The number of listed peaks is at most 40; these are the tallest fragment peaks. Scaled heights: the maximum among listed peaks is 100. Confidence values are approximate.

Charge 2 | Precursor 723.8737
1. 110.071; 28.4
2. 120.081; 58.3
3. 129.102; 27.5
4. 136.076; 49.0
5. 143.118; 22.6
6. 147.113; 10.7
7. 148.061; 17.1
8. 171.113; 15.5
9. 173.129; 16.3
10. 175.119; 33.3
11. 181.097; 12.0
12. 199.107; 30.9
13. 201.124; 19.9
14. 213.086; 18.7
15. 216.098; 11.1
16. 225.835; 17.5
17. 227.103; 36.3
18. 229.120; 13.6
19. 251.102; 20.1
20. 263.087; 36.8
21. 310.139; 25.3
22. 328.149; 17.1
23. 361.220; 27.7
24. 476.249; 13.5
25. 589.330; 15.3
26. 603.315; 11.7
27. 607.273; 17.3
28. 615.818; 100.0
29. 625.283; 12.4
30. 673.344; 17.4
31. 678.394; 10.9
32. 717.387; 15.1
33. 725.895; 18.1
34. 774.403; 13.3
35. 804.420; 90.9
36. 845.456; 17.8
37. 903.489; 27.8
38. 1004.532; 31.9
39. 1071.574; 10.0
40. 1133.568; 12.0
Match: AVFVDLEPTVIDE - 0.75
Explained peaks: 148.061: y1, 263.087: y2, 673.344: y6, 171.113: b2, 774.403: b7, 1071.574: b10, 143.118: a2, 120.081: immonium F

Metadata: The sample was obtained from Homo sapiens. Experimental condition: strain: Expi293F; material: purified recombinant PBAF complex bound to acetylated nucleosome; treatment: DSS cross-linking with ADP-BeF3. Protease used: trypsin. Acquisition details: instrument Q Exactive, fragmentation HCD.